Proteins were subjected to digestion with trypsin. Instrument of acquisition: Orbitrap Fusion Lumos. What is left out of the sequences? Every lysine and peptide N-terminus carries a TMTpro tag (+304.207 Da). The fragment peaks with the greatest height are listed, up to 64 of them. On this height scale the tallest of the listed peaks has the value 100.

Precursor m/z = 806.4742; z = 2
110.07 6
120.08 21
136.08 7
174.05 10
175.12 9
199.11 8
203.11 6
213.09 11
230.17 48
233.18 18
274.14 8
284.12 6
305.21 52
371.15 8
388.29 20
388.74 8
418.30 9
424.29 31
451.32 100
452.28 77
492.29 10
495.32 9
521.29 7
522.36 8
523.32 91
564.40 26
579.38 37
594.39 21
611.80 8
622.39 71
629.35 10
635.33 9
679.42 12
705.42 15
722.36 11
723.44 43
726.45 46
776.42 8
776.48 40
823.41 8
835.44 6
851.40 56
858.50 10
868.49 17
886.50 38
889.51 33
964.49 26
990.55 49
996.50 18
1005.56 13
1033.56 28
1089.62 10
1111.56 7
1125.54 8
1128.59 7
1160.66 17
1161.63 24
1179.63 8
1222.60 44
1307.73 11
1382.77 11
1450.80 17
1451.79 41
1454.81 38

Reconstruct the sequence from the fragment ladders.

The precursor's neutral mass is 1610.934 Da, given m/z 806.4742 and charge 2+.

y-ion ladder, read starting at the C-terminus, from H2O plus a proton (19.018):
y1 451.32: +432.30 = K(+304.21)
y2 579.38: +128.06 = Q
y3 726.45: +147.07 = F
y4 889.51: +163.06 = Y
y5 990.55: +101.04 = T
y6 1089.62: +99.07 = V
y7 1160.66: +71.04 = A
Subtracting the last y ion from MH+: 451.28 = F with the terminal +304.21

b ladder, read from the N-terminal end, beginning with a proton (1.007):
b1 452.28: +451.27 = F with the terminal +304.21
b2 523.32: +71.04 = A
b3 622.39: +99.07 = V
b4 723.44: +101.05 = T
b5 886.50: +163.06 = Y
b6 1033.56: +147.06 = F
b7 1161.63: +128.07 = Q
From the last b ion to the whole peptide (MH+, less water): 432.30 = K(+304.21)

Matched to FAVTYFQK, 1610.932 Da calc.

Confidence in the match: very high, 99%
Ions assigned: {"120.08": "immonium F", "136.08": "immonium Y", "305.21": "cleaved tag", "424.29": "a(1)", "451.32": "y(1)", "452.28": "b(1)", "495.32": "a(2)", "523.32": "b(2)", "579.38": "y(2)", "594.39": "a(3)", "622.39": "b(3)", "705.42": "b(4)-H2O", "723.44": "b(4)", "726.45": "y(3)", "858.50": "a(5)", "868.49": "b(5)-H2O", "886.50": "b(5)", "889.51": "y(4)", "990.55": "y(5)", "1033.56": "b(6)", "1089.62": "y(6)", "1160.66": "y(7)", "1161.63": "b(7)"}